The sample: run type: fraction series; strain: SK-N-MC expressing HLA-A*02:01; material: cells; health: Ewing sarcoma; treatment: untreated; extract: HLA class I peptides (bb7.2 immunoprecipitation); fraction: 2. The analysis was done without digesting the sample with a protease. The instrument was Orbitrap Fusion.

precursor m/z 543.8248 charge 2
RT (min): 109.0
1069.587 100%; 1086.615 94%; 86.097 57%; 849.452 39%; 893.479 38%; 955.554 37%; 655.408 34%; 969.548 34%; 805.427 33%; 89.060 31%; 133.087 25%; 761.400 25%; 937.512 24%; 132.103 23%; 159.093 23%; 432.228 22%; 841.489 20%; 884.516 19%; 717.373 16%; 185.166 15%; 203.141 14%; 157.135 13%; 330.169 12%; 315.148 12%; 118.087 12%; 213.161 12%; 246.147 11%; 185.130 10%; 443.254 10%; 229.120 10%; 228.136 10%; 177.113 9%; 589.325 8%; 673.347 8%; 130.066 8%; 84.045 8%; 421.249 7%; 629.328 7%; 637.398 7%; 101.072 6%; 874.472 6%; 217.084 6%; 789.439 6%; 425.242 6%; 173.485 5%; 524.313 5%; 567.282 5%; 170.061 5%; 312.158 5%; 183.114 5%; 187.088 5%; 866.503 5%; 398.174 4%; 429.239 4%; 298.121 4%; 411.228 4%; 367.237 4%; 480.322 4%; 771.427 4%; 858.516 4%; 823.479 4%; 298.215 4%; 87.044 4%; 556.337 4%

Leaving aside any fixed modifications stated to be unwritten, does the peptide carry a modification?
No reportable modification.

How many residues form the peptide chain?
The peptide has 11 residues.

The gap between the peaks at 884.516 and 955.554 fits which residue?
Measured gap 71.038 versus residue mass 71.037: a match to alanine (A).

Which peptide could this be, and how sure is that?
ALLSLSGLEAI [0.95]

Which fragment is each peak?
- 84.045: imm(E-H2O)
- 86.097: imm(L/I)
- 132.103: y1
- 157.135: a2
- 185.130: b2
- 203.141: y2
- 298.215: b3
- 367.237: b4-H2O
- 480.322: b5-H2O
- 589.325: y6
- 771.427: y8-H2O
- 789.439: y8
- 866.503: b9-H2O
- 884.516: b9
- 955.554: b10

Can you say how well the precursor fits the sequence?
Theoretical m/z = 543.8239, thus error = +1.7 ppm.

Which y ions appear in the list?
y1, y2, y6 and y8.